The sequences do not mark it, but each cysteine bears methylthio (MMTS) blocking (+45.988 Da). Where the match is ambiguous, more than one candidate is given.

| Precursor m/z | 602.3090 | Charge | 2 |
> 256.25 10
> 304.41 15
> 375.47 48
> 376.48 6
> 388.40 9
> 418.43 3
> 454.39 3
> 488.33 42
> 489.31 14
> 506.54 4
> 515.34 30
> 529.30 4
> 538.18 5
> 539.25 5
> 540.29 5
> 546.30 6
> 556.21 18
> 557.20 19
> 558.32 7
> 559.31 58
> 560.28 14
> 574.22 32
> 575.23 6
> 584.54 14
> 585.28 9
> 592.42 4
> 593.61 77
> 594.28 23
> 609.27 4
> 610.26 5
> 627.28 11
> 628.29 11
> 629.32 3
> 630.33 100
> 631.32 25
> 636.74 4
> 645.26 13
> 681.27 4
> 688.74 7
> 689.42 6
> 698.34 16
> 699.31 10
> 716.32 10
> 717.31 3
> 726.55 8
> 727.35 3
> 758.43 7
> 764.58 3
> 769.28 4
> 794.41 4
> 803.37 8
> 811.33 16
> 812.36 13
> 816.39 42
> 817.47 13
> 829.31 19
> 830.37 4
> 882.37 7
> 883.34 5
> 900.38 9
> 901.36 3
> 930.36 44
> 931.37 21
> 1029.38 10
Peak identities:
  488.33 y4
  559.31 y5
  630.33 y6
  816.39 y7
  930.36 y8
  515.34 y9++
  574.22 b5
  645.26 b6
  716.32 b7
  829.31 b8
  900.38 b9
  556.21 b5-H2O
  557.20 b5-NH3
  627.28 b6-H2O
  628.29 b6-NH3
  698.34 b7-H2O
  811.33 b8-H2O
  882.37 b9-H2O
  546.30 a5
  1029.38 b10 or y9
  593.61 prec-H2O++
  489.31 y4 isotope
  558.32 b5-NH3 isotope
  560.28 y5 isotope
  575.23 b5 isotope
  629.32 b6-NH3 isotope
  631.32 y6 isotope
  717.31 b7 isotope
  817.47 y7 isotope
  830.37 b8 isotope
  901.36 b9 isotope
  931.37 y8 isotope
Top candidate: SSVNWAALAER [99%]
Modifications: none | Error: -0.8 ppm | Share of listed intensity explained: 73% | Bond coverage: 8 of 10 | Protein: ATP synthase subunit d, mitochondrial (BEMITA_LOCUS1298, A0A9N9ZY25) | Residues: 9-19 | Measured neutral mass: 1202.603 Da | Order taken from the database: E10-R11

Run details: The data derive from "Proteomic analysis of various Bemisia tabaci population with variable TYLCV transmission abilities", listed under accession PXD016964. Biological source: Bemisia tabaci. The sample: material: whole adult insects; medium: cotton seedlings. Peptides were generated by digestion with trypsin. Source instrument: LTQ Orbitrap Velos. Fragments were measured at unit resolution, so match them within 0.5 m/z.